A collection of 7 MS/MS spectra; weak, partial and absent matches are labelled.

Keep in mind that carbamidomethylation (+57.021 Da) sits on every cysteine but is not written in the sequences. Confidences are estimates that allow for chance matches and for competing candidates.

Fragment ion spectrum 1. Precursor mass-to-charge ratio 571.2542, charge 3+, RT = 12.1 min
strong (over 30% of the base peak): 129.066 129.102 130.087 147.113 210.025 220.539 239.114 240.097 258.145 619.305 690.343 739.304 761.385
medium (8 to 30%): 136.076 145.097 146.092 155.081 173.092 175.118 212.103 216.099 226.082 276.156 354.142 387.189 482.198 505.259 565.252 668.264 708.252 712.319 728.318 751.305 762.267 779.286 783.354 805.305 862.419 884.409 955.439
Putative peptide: QQNEEGAATAANTQEK plus a sodium ion in place of a proton (+21.982 Da), site not determined
P(correct): 90%
Not ruled out: n/a
Source protein: Small exported membrane protein 1 (PF3D7_0702400, Q8IC43); Protein positions: 7-22; Organism: Plasmodium falciparum
Identified fragments:
y1-H2O 129.10
y6 690.34
y1 147.11
y7 761.39
b2-NH3 240.10
y1-NH3 130.09
internal GA 129.07
y5 619.31
y2-H2O 258.15
b2-H2O 239.11
p-H2O^3 565.25
internal AT 173.09
y2 276.16
b4-H2O 482.20
internal AT-CO 145.10
y4 505.26
y3-NH3 387.19
y15-H2O^2 783.35
b7 779.29
internal AT-H2O 155.08
b3-NH3 354.14
b7-NH3 762.27
b6 708.25
y8 862.42
internal NT 216.10
y14^2 728.32

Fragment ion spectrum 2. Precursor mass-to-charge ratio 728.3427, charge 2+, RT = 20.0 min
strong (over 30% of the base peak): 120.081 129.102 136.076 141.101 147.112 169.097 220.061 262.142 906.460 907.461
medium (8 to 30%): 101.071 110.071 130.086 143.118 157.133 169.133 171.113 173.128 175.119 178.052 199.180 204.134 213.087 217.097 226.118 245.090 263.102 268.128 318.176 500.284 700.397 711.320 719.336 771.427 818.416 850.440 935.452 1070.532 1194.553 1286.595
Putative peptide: FN(+0.98)NNFDKDVVDK
P(correct): 45%
Not ruled out: FNN(+0.98)NFDKDVVDK, probability 5%
Identified fragments for the leading candidate:
F immonium 120.08
y1-H2O 129.10
y1 147.11
y2 262.14
y1-NH3 130.09
b2 263.10
y7 818.42
b10 1194.55
b2-H2O 245.09
p-H2O^2 719.34

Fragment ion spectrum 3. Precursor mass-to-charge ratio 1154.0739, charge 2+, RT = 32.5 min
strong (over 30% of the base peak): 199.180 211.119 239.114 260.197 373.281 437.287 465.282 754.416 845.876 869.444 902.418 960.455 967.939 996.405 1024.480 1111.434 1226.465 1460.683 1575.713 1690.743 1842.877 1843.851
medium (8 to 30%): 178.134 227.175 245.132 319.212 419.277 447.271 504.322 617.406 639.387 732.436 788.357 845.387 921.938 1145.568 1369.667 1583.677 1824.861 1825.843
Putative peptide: IITHPNFNGNTLDNDIMLIK with an aluminium ion in place of three protons (+23.958 Da); the site is not settled
P(correct): 40%
Not ruled out: n/a
Identified fragments:
b15^2 845.88
y16 1842.88
b17^2 967.94
b4 465.28
a4 437.29
b16^2 902.42
internal TH-CO 211.12
b15 1690.74
y2 260.20
b18^2 1024.48
internal TH 239.11
a2 199.18
b14 1575.71
y3 373.28
y16-NH3 1825.84
b2 227.18
b4-H2O 447.27
y5 617.41
p-NH3^2 1145.57
y16-H2O 1824.86
y6 732.44
y4 504.32
y16^2 921.94
internal IM 245.13
b14^2 788.36

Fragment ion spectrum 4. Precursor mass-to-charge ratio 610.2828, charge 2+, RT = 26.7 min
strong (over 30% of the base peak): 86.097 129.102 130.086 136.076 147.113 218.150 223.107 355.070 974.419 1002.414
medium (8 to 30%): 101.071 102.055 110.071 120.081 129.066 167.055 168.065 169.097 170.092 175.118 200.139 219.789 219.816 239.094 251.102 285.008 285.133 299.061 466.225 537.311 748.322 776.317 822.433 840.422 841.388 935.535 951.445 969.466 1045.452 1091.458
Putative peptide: SYENFLPEAK + a sodium ion in place of a proton (+21.982 Da) (site open)
P(correct): 90%
Not ruled out: n/a
Source protein: Merozoite surface protein 1 (MSP1, Q8I0U8); Protein positions: 1234-1243; Organism: Plasmodium falciparum
Identified fragments:
a2 223.11
L/I immonium 86.10
y1-H2O 129.10
Y immonium 136.08
y1 147.11
y1-NH3 130.09
b8 1002.41
y2 218.15
a8 974.42
y8 969.47
F immonium 120.08
b2 251.10
y4 466.23
E immonium 102.06
y7 840.42
y8-H2O 951.45
y2-H2O 200.14

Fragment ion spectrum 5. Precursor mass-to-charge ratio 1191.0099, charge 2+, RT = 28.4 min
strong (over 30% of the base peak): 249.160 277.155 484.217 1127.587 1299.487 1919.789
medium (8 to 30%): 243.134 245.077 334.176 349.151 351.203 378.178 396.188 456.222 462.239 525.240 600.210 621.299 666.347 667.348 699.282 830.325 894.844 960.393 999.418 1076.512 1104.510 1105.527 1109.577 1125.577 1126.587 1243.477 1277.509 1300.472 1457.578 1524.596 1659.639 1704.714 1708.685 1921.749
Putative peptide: LYGQPGGPSPQPSGDEDVDSDEL plus a sodium ion in place of a proton (+21.982 Da), site not determined
P(correct): 40%
Not ruled out: n/a
Identified fragments:
a2 249.16
y19 1919.79
b2 277.16
y12 1299.49
y14 1524.60
y5 600.21
internal YGQ 349.15
b3 334.18
internal PGGPS 396.19
y16 1708.69
y2-H2O 243.13
b4 462.24
y6 699.28

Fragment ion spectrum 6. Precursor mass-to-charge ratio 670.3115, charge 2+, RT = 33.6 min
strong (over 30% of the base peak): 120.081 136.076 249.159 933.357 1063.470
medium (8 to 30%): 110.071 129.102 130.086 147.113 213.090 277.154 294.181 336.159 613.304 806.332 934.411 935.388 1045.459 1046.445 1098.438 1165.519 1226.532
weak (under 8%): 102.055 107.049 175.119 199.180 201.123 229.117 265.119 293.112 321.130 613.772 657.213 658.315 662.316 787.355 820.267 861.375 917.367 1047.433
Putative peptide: LYEFENDLFK and a sodium ion in place of a proton (+21.982 Da), position not fixed by the fragments
P(correct): 90%
Not ruled out: n/a
Identified fragments:
Y immonium 136.08
a2 249.16
F immonium 120.08
b7 933.36
y8 1063.47
y1 147.11
y1-NH3 130.09
y1-H2O 129.10
y9 1226.53
b2 277.15
y8-H2O 1045.46
b8 1046.45
y2 294.18
y9^2 613.77
y5 658.32
y6 787.36
E immonium 102.06
internal YE-CO 265.12
internal YE 293.11

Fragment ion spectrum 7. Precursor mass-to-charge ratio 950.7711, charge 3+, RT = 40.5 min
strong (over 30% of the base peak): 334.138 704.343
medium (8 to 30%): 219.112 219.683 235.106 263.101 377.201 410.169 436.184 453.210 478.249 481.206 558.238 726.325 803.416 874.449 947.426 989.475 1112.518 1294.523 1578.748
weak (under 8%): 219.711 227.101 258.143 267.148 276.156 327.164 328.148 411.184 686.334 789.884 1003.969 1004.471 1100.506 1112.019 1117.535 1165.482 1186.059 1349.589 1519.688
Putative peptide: AFDFFTDLADEPTQLQDAVPETTEK plus a sodium ion in place of a proton (+21.982 Da), site not determined
P(correct): 90%
Not ruled out: n/a
Source protein: Skeleton-binding protein 1 (PF3D7_0501300, Q8I487); Protein positions: 7-31; Organism: Plasmodium falciparum
Identified fragments:
y6 704.34
b3 334.14
b2 219.11
internal FD 263.10
y4 478.25
y9 989.48
y8 874.45
internal FD-CO 235.11
y20^2 isotope 1112.52
y3 377.20
internal FDF 410.17
b4 481.21
a4 453.21
y7 803.42
b11 1294.52
internal PETTE 558.24
y17^2 947.43
internal EPT 328.15
y18^2 isotope 1004.47
internal EP 227.10
b10 1165.48
y6-H2O 686.33
y2-H2O 258.14
y10 1117.54
y10-NH3 1100.51
y20^2 1112.02
y18^2 1003.97
internal PTQ 327.16
y2 276.16

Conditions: The origin of the sample is Plasmodium falciparum 3D7. Peptides were generated by digestion with trypsin. Spectra were acquired by HCD fragmentation; the instrument was Q Exactive HF.